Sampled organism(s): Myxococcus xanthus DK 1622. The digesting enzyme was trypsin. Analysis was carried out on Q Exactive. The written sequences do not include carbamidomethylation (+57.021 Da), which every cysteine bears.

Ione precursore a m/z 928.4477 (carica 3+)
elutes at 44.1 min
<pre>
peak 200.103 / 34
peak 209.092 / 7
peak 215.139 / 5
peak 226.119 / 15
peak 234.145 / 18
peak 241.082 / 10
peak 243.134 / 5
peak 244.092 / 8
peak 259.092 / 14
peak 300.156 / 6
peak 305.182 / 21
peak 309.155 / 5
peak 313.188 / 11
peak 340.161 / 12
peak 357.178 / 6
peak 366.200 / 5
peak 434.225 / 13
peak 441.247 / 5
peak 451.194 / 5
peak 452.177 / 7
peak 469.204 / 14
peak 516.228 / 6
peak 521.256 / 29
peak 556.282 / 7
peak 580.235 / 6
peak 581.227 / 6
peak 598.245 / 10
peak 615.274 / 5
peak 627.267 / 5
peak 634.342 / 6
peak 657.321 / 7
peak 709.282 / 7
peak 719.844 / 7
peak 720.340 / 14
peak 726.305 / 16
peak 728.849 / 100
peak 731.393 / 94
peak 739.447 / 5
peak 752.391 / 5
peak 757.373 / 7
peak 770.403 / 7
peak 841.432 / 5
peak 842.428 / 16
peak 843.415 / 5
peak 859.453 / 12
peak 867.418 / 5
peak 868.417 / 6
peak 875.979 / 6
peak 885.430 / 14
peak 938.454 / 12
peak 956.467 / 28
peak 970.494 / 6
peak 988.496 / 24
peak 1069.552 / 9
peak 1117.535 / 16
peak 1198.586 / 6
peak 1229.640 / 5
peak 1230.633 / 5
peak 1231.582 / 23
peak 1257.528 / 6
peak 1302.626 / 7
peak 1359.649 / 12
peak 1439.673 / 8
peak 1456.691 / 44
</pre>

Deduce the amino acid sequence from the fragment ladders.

Precursor (3+) at m/z 928.4477: neutral mass 2782.321 Da.

y series, C-terminal end first, starting from the mass of water plus a proton (19.018):
y2 234.145: +215.127 = a gap that could be K + S
y3 305.182: +71.037 = A
y4 434.225: +129.043 = E
y5 521.256: +87.031 = S
y6 634.342: +113.086 = L/I
y7 731.393: +97.051 = P
y8 859.453: +128.060 = Q
y9 988.496: +129.043 = E
y10 1117.535: +129.039 = E
y11 1231.582: +114.047 = N
y12 1302.626: +71.044 = A
y13 1359.649: +57.023 = G
y14 1456.691: +97.042 = P
The last y ion falls 1326.64 short of MH+, which corresponds to an open gap

Take a proton (1.007) as the start and read the b series from the N-terminus:
b2 200.103: +199.096 = a gap that could be A + Q
b3 313.188: +113.085 = L/I
b4 441.247: +128.059 = Q
b6 657.321: +216.074 = a gap that could be D + T, or E + S
b7 770.403: +113.082 = L/I
b8 885.430: +115.027 = D
b9 956.467: +71.037 = A
b10 1069.552: +113.085 = L/I
b11 1198.586: +129.034 = E

From b 1198.586, y 1456.691 and the neutral mass: 129.06 = E

These steps get as far as <199.096>LQ<216.074>LDALEEPGANEEQPLSEA<215.127>, leaving the gaps open. I and L are not distinguished.

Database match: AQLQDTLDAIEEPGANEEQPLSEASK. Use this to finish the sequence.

- AQ: calculated 199.096, observed 199.096
- DT: calculated 216.075, observed 216.074
- SK: calculated 215.127, observed 215.127
Whole peptide: calculated 2782.314 Da, measured 2782.321.

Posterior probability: 99%
Peak identities: 234.145 y2; 305.182 y3; 434.225 y4; 521.256 y5; 634.342 y6; 731.393 y7; 366.200 y7++; 859.453 y8; 988.496 y9; 1117.535 y10; 1231.582 y11; 1302.626 y12; 1359.649 y13; 1456.691 y14; 728.849 y14++; 200.103 b2; 313.188 b3; 441.247 b4; 657.321 b6; 770.403 b7; 885.430 b8; 956.467 b9; 1069.552 b10; 1198.586 b11; 842.428 y8-NH3; 970.494 y9-H2O; 1439.673 y14-NH3; 719.844 y14-H2O++; 720.340 y14-NH3++; 752.391 b7-H2O; 867.418 b8-H2O; 938.454 b9-H2O; 215.139 int. TL; 226.119 int. QP; 241.082 int. EE-H2O; 243.134 int. IE; 244.092 int. QD; 259.092 int. EE; 300.156 int. LDA; 340.161 int. PGAN; 357.178 int. LQD; 469.204 int. PGANE; 598.245 int. PGANEE